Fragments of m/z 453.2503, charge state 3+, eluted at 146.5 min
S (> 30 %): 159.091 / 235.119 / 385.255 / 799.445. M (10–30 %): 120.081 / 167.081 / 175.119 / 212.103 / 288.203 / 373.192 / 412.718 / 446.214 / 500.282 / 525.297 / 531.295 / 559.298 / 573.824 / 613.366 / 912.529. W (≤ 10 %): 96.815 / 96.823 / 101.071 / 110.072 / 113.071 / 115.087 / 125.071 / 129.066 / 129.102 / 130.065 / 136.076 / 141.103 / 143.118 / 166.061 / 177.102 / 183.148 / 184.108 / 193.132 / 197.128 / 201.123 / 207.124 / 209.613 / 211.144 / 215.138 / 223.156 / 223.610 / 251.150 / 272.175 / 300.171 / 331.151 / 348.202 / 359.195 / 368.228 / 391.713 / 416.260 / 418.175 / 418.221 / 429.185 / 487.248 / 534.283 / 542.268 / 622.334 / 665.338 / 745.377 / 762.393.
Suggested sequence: PNPHIWLDPIR [very high]
PTMs: none
Elemental formula: C64H96N18O15
Monoisotopic mass: 1356.7303 Da
Precursor error: -0.9 ppm
Peptide ends: one end was not made by the enzyme
Order taken from the database: P1-N2
Annotated peaks: 110.072 is immonium H, 159.091 is immonium W, 175.119 is y1, 183.148 is internal PI-CO, 184.108 is a2, 193.132 is y3(2+), 207.124 is internal PH-CO, 211.144 is internal PI, 212.103 is b2, 223.156 is internal HI-CO, 223.610 is b4(2+), 235.119 is internal PH, 251.150 is internal HI, 272.175 is internal IW-CO, 288.203 is y2, 300.171 is internal IW, 348.202 is internal PHI, 368.228 is y3-NH3, 373.192 is b6(2+), 385.255 is y3, 391.713 is y6-NH3(2+), 418.221 is a4, 429.185 is b4-NH3, 446.214 is b4, 487.248 is b8(2+), 500.282 is y4, 525.297 is y8(2+), 534.283 is internal PHIW, 542.268 is b5-NH3, 559.298 is b5, 573.824 is y9(2+), 613.366 is y5, 622.334 is y10-NH3(2+), 745.377 is b6, 762.393 is internal PHIWLD, 799.445 is y6, 912.529 is y7

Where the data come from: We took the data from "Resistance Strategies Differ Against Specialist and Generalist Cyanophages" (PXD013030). Sample details: organism: Synechococcus; treatment: cyanophage infection. Proteolysis was carried out with trypsin. The peptide ions were fragmented by HCD; the mass spectrometer was Q Exactive.